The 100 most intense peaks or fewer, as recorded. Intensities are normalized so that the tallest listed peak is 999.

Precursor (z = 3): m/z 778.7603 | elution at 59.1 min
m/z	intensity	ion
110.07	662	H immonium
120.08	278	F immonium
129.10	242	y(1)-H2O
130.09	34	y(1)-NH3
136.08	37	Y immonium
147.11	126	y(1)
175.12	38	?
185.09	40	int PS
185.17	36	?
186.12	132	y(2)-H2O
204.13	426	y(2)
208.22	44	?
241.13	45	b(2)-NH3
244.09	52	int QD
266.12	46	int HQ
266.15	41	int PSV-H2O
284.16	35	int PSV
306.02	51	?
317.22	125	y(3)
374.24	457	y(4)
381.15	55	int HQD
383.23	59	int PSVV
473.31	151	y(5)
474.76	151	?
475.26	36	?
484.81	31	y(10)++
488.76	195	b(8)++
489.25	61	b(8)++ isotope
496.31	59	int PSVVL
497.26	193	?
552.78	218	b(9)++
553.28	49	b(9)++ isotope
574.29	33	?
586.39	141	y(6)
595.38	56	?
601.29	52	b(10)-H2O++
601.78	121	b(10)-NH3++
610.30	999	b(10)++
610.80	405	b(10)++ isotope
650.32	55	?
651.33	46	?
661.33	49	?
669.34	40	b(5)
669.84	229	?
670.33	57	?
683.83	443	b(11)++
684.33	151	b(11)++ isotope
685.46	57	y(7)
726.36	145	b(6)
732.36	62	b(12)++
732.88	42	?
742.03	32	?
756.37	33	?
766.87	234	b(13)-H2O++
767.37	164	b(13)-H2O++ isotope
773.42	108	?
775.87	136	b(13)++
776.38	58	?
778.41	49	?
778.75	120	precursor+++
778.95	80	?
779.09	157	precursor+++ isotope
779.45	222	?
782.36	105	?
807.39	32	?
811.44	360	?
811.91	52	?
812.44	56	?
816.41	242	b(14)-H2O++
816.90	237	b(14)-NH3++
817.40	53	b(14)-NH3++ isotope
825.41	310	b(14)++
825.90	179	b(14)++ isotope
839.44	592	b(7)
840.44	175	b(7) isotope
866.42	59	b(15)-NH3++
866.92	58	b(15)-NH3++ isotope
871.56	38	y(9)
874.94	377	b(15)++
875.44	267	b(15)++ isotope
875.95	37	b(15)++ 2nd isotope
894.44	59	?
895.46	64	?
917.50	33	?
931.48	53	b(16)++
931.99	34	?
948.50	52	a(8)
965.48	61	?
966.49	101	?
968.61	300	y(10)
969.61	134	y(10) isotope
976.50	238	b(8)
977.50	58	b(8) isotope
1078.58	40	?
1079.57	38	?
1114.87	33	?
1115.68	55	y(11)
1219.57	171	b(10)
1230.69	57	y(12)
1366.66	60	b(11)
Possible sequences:
- TRTFYGLHQDFPSVVLVGLGK (0.99)
Modified residues: none; Molecular formula: C109H168N28O29; Precursor mass error: +2.5 ppm; Explained intensity: 80%; Protein: Cytosol aminopeptidase (LAP3, P28838); Residues: 83-103; Species: Homo sapiens; Measured neutral mass: 2333.259 Da; Order taken from the database: T1-Y5

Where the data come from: The biological source of the sample is Homo sapiens. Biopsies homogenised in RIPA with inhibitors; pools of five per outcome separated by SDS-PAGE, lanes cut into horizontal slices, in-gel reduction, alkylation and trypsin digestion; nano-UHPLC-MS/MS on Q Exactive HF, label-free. Sample conditions: run type: fraction series; material: kidney cortex biopsy, pooled; fraction: gel slice 13. Proteolysis was carried out with trypsin. Measurements were performed with Q Exactive HF as the instrument.